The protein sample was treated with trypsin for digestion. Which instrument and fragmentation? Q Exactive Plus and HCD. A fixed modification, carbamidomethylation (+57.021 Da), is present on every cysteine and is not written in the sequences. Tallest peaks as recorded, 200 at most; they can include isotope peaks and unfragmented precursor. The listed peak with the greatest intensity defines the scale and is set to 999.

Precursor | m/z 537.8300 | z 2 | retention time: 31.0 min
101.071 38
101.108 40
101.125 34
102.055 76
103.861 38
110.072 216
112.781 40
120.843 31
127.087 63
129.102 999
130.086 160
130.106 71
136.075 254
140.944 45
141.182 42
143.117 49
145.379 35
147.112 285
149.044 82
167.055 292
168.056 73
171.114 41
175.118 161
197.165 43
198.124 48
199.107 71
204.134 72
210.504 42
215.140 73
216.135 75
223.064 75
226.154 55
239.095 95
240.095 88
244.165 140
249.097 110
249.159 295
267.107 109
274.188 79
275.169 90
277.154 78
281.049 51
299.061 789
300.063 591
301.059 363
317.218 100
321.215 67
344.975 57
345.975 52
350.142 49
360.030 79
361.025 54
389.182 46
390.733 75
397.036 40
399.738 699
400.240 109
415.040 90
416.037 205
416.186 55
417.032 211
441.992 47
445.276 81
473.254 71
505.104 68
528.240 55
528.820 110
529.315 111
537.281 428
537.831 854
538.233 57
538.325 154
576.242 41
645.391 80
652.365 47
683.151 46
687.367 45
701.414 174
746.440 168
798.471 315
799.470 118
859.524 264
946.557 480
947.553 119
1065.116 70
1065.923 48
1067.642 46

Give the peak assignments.
y1 147.11
y3 317.22
y4 445.28
y6 645.39
y7 746.44
y8 859.52
y9 946.56
b2 216.14
y1-18 129.10
y1-17 130.09
b2-18 198.12
b2-17 199.11
a1 101.11
p-18^2 528.82
p-17^2 529.32
p^2 537.83
imm. Q 101.07
y1-18 M+1 130.11
y9 M+1 947.55

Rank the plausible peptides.
1. KSLTTVQGLK (99%)

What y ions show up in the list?
y1, y3, y4, y6, y7, y8 and y9.

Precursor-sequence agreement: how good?
The theoretical m/z is 537.8295, which gives an error of +0.9 ppm.

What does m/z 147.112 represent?
m/z 147.112, ion y1, the last residue (K), charge 1+.

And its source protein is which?
SUI1 domain-containing protein (AXG93_1112s1050, A0A176WAM0), residues 120 to 129; number of other genes with the same peptide: 1.